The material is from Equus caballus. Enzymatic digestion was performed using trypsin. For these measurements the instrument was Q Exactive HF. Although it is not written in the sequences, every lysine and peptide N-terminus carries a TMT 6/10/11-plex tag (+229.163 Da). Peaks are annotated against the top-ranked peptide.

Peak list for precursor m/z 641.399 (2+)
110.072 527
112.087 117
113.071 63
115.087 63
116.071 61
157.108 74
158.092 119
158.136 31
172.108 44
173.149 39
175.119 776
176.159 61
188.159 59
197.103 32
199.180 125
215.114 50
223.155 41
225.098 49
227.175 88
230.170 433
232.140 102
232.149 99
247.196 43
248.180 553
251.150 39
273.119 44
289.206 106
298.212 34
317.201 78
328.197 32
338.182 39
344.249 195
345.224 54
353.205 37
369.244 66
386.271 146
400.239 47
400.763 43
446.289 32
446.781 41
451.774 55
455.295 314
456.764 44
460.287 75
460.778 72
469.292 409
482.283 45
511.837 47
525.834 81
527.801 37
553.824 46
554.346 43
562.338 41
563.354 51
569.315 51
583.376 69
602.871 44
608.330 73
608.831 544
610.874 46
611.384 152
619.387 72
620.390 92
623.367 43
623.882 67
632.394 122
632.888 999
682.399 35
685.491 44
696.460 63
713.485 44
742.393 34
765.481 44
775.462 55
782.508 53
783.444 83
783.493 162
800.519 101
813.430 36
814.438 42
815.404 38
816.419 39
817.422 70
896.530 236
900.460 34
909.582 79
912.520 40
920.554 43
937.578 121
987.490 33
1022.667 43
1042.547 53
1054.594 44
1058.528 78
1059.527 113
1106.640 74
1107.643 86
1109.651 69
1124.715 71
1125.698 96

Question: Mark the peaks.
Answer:
175.119 → y1+ +R
232.140 → y2+ +G
345.224 → y3+ +I
482.283 → y4+ +H
569.315 → y5+ +S
682.399 → y6+ +I
783.444 → y7+ +T
896.530 → y8+ +I
386.271 → b1+ +R
713.485 → b4+ +ITI
800.519 → b5+ +S
400.763 → b5++
937.578 → b6+ +H
469.292 → b6++
525.834 → b7++ +I
554.346 → b8++ +G
157.108 → y1-H2O+
158.092 → y1-NH3+
215.114 → y2-NH3+
328.197 → y3-NH3+
583.376 → b3-NH3+
696.460 → b4-NH3+
782.508 → b5-H2O+
783.493 → b5-NH3+
920.554 → b6-NH3+
460.287 → b6-H2O++
460.778 → b6-NH3++
685.491 → a4+
909.582 → a6+
632.394 → p-H2O++
632.888 → p-NH3++
197.103 → int(SH-CO)
223.155 → int(HI-CO)
225.098 → int(SH)
251.150 → int(HI)
338.182 → int(ISH)
110.072 → Imm-H
112.087 → Imm-R-NH3
230.170 → intact tag

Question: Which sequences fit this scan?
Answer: RITISHIGR
ID confidence: near certain

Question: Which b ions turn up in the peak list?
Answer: b1, b4, b5, b6, b7 and b8.

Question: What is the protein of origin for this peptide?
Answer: Myosin-binding protein C, fast-type (MYBPC2, A0A3Q2KR66), residues 552 to 560.